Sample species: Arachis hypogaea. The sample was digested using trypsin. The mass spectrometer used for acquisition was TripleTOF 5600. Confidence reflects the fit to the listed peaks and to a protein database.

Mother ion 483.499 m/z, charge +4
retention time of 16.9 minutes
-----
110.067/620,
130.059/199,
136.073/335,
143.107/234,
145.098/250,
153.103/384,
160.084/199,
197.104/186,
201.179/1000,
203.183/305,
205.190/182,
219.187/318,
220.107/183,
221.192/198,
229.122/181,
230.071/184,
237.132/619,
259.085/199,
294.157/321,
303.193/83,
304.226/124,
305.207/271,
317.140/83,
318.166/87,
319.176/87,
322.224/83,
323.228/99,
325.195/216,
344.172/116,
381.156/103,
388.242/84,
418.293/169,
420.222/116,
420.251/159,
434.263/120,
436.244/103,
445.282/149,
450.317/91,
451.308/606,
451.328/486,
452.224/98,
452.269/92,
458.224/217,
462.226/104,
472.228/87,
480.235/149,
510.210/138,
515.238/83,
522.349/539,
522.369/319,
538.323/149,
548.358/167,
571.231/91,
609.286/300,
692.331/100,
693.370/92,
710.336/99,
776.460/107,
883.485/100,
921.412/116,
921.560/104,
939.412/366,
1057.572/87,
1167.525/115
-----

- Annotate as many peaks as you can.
  451.328: y(1) +K(+304.21)
522.349: y(2) +A
237.132: b(2) +VH
294.157: b(3) +G
480.235: b(4) +W
609.286: b(5) +E
710.336: b(6) +T
939.412: b(8) +DN
1167.525: b(10) +VE
110.067: b(2)-H2O++
462.226: b(4)-H2O
692.331: b(6)-H2O

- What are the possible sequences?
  {"VHGWETDNVEEIAK(+304.21)": 0.99}

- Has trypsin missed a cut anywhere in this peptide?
  No site was missed.

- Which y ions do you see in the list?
  y1 and y2.

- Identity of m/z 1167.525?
  m/z: 1167.525 | Ion: b(10) | Description: the first 10 residues (VHGWETDNVE), charge 1+